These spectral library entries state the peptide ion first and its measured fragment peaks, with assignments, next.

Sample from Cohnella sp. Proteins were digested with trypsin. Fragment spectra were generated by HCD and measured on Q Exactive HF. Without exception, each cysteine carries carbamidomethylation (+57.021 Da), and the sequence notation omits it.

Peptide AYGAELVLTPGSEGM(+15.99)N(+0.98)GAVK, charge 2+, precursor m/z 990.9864
101.886 4
109.469 4
109.482 3
118.160 5
129.102 6 y1-18
136.076 5 Imm-Y
147.113 5 y1
150.204 3
155.557 4
201.091 4
258.109 5 int GAE
292.129 12 b3
303.513 28
314.171 4 int AEL
335.173 6 a4
363.167 8 b4
371.193 8 int GAEL
374.241 8 y4
403.163 4
470.263 9
489.269 5 y5
492.211 13 b5
516.245 5
534.259 5
541.297 7
546.261 5
559.290 4
560.272 5
577.298 12 a6
587.285 7 b6-18
588.297 5
591.273 5
605.292 34 b6
633.330 8
654.380 5
659.346 6
676.365 12 a7
686.348 5 b7-18
688.331 5
690.239 8
693.326 7 y7
704.360 26 b7
718.380 9
737.421 6
791.283 7
817.442 6 b8
819.426 4
900.479 11 b9-18
904.385 4
917.368 6
966.429 11 y10
973.487 6
982.457 4 precursor-17^2+
999.475 29 y11-64
1045.469 6 y11-18
1063.472 100 y11
1100.516 11 y12-64
1164.518 42 y12
1213.600 14 y13-64
1277.604 39 y13
1312.659 5
1376.674 18 y14
1489.737 8 y15
1840.901 4
P(correct): 98%

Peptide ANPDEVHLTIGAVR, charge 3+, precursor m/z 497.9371
102.055 8 Imm-E
110.072 14 Imm-H
120.081 15
129.102 100
130.086 12
134.993 12
136.076 9
141.066 34
147.113 16
158.092 12 a2
169.061 37 b2-17
169.134 7
173.128 7
175.119 21 y1
186.087 55 b2
187.144 7
197.129 41
201.087 7
213.087 12
215.139 19
216.813 7
225.124 14
242.186 19
243.135 6
256.165 9
284.165 7
289.633 12
303.499 11
303.541 7
341.255 9
342.129 24 int PDE
346.173 7
402.246 25 y4
413.204 7
430.238 10
433.765 15 y8^2+
436.242 45 y12^3+
441.197 9 int PDEV
441.762 23
459.266 8
462.904 10
470.270 15
472.289 17
492.297 7
515.331 21 y5
538.815 7 y10-18^2+
547.816 9 y10^2+
550.266 9
578.252 19
600.319 10
605.335 23 y11^2+
616.377 49 y6
632.817 7
638.314 13
645.355 8 y12-17^2+
653.859 78 y12^2+
672.406 11
673.388 9
691.340 10 int PDEVHL
729.458 29 y7
751.397 27
754.425 89
866.524 34 y8
882.518 6
P(correct): 99%